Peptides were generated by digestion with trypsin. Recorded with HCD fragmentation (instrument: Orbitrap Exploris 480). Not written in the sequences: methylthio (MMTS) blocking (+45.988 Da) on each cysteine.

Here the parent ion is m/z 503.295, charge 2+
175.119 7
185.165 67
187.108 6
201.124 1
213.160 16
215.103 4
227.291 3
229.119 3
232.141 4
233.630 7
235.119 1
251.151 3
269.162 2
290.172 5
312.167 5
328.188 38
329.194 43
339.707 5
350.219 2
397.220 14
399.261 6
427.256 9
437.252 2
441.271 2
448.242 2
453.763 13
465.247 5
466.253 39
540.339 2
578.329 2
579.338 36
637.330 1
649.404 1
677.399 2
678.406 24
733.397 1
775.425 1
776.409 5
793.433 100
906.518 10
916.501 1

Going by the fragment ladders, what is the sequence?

Given a precursor m/z of 503.295 and a charge of 2+, the neutral mass equals 1004.575 Da.

y series, read from the C-terminus, beginning at water plus a proton (19.018):
y1 175.119: +156.101 = R
y2 232.141: +57.022 = G
y3 329.194: +97.053 = P
y4 466.253: +137.059 = H
y5 579.338: +113.085 = L/I
y6 678.406: +99.068 = V
y7 793.433: +115.027 = D
y8 906.518: +113.085 = L/I
From the last y ion to the whole peptide (MH+): 99.06 = V

b series, reading in from the N-terminus, initial value a proton (1.007):
b2 213.160: +212.153 = a gap consistent with L/I + V
b3 328.188: +115.028 = D
b4 427.256: +99.068 = V
b5 540.339: +113.083 = L/I
b6 677.399: +137.060 = H
Difference between MH+ less water and the last b ion: 310.17 = a gap that this step does not resolve

With a calculated mass of 1004.577 Da, VIDVLHPGR is the matched peptide. Caveat: nothing in these steps tells L from I.

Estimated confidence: 99%
Interpreted peaks: 175.119 -> y1 +R, 232.141 -> y2 +G, 329.194 -> y3 +P, 466.253 -> y4 +H, 233.630 -> y4²⁺, 579.338 -> y5 +L, 290.172 -> y5²⁺, 678.406 -> y6 +V, 339.707 -> y6²⁺, 793.433 -> y7 +D, 397.220 -> y7²⁺, 906.518 -> y8 +I, 453.763 -> y8²⁺, 213.160 -> b2 +VI, 328.188 -> b3 +D, 427.256 -> b4 +V, 540.339 -> b5 +L, 677.399 -> b6 +H, 312.167 -> y3-NH3, 448.242 -> y4-H2O, 775.425 -> y7-H2O, 776.409 -> y7-NH3, 185.165 -> a2, 399.261 -> a4, 649.404 -> a6, 187.108 -> internal-DV-CO, 201.124 -> internal-ID-CO, 215.103 -> internal-DV, 229.119 -> internal-ID, 235.119 -> internal-HP, 251.151 -> internal-LH, 350.219 -> internal-VLH, 441.271 -> internal-IDVL, 465.247 -> internal-DVLH